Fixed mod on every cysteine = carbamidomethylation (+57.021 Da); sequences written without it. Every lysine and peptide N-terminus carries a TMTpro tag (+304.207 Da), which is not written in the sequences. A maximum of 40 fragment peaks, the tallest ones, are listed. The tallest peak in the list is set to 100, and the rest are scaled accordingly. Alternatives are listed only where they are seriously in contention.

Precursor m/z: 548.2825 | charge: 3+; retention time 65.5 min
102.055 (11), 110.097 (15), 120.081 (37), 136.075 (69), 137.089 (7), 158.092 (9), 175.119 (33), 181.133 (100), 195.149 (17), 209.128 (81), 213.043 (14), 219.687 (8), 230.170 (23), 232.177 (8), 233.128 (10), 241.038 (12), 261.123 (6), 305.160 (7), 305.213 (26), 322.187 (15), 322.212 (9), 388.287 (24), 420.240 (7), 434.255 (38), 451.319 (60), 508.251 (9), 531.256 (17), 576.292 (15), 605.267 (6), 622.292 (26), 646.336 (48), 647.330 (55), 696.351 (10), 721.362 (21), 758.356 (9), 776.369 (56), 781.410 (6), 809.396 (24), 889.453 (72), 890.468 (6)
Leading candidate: EPDYLVNGEFR
Confidence: 0.99
Could also be: n/a
PTMs: only the fixed ones | Precursor mass error: -4.0 ppm | Explained intensity: 37% | Cleavages seen: 8 of 10 | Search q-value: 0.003 | Neutral mass: 1641.826 Da
What each peak is:
y1 175.119
y2 322.187
y4 508.251
y5 622.292
y6 721.362
b1 434.255
b3 646.336
b4 809.396
y1-NH3 158.092
y2-NH3 305.160
y5-NH3 605.267
imm E 102.055
imm F 120.081
imm Y 136.075
whole tag 305.213

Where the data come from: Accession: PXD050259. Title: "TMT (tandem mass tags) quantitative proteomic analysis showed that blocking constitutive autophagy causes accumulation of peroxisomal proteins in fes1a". Source organism: Arabidopsis thaliana. Experimental condition: material: seedlings; medium: MS solid medium. The peptides come from proteins digested with trypsin. Mass spectrometer: Q Exactive HF. Fragmentation method: HCD.